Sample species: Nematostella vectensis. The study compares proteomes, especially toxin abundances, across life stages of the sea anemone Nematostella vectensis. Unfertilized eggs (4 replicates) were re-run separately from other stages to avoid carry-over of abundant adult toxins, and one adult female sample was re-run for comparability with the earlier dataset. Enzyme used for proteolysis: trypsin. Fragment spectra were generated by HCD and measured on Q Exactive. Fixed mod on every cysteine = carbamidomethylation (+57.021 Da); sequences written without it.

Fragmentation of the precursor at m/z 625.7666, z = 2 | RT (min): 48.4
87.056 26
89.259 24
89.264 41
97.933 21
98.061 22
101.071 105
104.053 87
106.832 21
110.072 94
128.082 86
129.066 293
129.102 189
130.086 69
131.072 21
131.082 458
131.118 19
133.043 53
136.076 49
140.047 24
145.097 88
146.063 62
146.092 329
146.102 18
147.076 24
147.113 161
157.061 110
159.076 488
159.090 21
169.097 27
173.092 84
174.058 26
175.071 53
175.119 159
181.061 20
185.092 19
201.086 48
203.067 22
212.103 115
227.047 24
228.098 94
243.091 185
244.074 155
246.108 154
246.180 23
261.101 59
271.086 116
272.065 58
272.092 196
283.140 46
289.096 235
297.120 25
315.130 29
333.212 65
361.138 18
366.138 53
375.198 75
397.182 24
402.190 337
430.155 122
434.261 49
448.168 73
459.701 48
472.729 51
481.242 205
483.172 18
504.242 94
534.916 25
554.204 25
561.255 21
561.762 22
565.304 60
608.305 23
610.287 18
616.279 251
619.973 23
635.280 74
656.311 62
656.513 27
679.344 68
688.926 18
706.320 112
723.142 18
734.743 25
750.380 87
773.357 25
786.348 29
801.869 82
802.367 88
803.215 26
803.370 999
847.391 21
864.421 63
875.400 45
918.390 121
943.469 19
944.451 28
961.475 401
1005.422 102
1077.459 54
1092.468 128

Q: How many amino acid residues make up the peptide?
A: Residues: 12.

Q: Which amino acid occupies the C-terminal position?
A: That is arginine (R).

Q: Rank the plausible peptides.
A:
1. SASSDPAMEAER (confidence 0.90)

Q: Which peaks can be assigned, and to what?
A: y7 at 803.370; b2 at 159.076; a2 at 131.082; y7++ at 402.190; y1 at 175.119; b3 at 246.108; y10 at 1092.468; b5-H2O at 430.155; y8 at 918.390; y6 at 706.320; internal-SS-H2O at 157.061; y9 at 1005.422; y4 at 504.242; b3-H2O at 228.098; Imm-M at 104.053; internal-EA-CO at 173.092; y3 at 375.198; y5 at 635.280; b5 at 448.168; internal-SS at 175.071; y8++ at 459.701; internal-EA at 201.086; b4-H2O at 315.130; y7-NH3 at 786.348; internal-PA at 169.097; internal-SS-CO at 147.076; internal-SD at 203.067; internal-ASSD at 361.138

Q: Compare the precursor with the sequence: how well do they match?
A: We calculate m/z 625.7695, so the error is -4.7 ppm.

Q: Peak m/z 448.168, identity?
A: That's b5 at m/z 448.168, in other words the first 5 residues (SASSD), charge 1+.

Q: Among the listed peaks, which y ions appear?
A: y1, y3, y4, y5, y6, y7, y8, y9 and y10.